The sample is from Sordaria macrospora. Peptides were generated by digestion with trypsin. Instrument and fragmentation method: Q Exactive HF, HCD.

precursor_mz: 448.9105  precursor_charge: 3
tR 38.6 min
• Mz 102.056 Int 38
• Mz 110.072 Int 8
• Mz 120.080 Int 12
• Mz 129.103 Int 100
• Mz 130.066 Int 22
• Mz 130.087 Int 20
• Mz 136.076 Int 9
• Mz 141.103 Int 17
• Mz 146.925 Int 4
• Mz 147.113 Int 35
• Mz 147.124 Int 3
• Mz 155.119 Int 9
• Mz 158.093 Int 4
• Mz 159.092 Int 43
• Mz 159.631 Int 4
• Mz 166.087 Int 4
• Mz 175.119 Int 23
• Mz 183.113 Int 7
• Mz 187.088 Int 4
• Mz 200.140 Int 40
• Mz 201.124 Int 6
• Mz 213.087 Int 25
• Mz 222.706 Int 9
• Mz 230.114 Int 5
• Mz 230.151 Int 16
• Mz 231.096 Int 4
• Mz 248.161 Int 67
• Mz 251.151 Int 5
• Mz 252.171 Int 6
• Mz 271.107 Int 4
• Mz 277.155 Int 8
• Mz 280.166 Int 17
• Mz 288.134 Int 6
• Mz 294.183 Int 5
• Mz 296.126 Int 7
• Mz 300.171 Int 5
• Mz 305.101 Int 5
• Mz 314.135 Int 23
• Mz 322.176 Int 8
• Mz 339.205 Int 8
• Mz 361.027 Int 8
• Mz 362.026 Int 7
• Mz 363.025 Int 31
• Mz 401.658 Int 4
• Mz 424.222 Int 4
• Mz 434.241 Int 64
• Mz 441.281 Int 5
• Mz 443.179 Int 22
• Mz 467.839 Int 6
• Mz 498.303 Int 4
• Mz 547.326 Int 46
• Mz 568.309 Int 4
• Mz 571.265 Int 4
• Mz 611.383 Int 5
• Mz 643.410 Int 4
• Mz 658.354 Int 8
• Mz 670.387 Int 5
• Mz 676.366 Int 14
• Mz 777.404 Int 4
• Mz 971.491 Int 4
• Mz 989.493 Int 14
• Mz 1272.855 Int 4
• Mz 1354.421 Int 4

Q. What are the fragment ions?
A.
147.11 y1+
248.16 y2+
434.24 y3+
547.33 y4+
676.37 y5+
989.49 y8+
568.31 b5+
129.10 y1-H2O+
130.09 y1-NH3+
230.15 y2-H2O+
658.35 y5-H2O+
971.49 y8-H2O+
339.21 b3-NH3+
200.14 a2+
213.09 internal PD
231.10 internal TE
288.13 internal WT
296.13 internal PDT-H2O
300.17 internal IW
314.14 internal PDT
443.18 internal PDTE
102.06 imm. E
159.09 imm. W

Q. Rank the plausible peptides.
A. NLKPDTEIWTK (prob. 99%)

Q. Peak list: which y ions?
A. y1, y2, y3, y4, y5 and y8.